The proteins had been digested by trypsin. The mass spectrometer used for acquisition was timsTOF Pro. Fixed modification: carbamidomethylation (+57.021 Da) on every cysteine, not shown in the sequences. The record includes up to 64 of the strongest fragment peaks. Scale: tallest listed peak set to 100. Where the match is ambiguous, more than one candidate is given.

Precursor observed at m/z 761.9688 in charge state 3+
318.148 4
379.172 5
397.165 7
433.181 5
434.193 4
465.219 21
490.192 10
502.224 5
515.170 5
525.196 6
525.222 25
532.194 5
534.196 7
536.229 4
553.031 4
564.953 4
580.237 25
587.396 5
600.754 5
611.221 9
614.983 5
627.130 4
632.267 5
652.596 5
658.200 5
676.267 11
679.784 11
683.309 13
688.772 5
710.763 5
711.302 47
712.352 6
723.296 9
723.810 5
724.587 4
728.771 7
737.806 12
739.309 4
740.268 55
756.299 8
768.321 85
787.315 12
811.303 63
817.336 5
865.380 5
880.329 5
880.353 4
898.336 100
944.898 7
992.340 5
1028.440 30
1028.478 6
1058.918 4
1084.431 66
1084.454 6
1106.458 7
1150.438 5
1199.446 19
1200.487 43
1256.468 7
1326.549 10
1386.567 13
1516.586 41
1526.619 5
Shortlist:
1) VHCQWGPYGDWSACDGCTK [99%]
Modifications: only the fixed ones | Formula: C97H134N28O31S3 | Monoisotopic mass: 2282.8932 Da | Precursor error: -3.8 ppm | Explained intensity: 76% | Bond coverage: 13 of 18 | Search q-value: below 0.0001 | Protein match: Complement component C7 (c7a, A0A8C9X028) | Precursor neutral mass: 2282.885 Da
Fragment ions:
318.148 4 n/a
379.172 5 n/a
397.165 7 b3
433.181 5 n/a
434.193 4 n/a
465.219 21 y4
490.192 10 n/a
502.224 5 n/a
515.170 5 n/a
525.196 6 n/a
525.222 25 b4
532.194 5 internal-CQWG
534.196 7 y9-NH3²⁺
536.229 4 n/a
553.031 4 n/a
564.953 4 n/a
580.237 25 y5
587.396 5 n/a
600.754 5 b10²⁺
611.221 9 n/a
614.983 5 n/a
627.130 4 n/a
632.267 5 n/a
652.596 5 n/a
658.200 5 n/a
676.267 11 n/a
679.784 11 n/a
683.309 13 a5
688.772 5 n/a
710.763 5 n/a
711.302 47 b5
712.352 6 n/a
723.296 9 n/a
723.810 5 n/a
724.587 4 n/a
728.771 7 n/a
737.806 12 n/a
739.309 4 n/a
740.268 55 y6
756.299 8 precursor-NH3³⁺
768.321 85 b6
787.315 12 y14²⁺
811.303 63 y7
817.336 5 n/a
865.380 5 b7
880.329 5 y8-H2O
880.353 4 y15²⁺
898.336 100 y8
944.898 7 n/a
992.340 5 n/a
1028.440 30 b8
1028.478 6 n/a
1058.918 4 n/a
1084.431 66 y9
1084.454 6 n/a
1106.458 7 n/a
1150.438 5 n/a
1199.446 19 y10
1200.487 43 b10
1256.468 7 y11
1326.549 10 n/a
1386.567 13 b11
1516.586 41 y13
1526.619 5 b13-H2O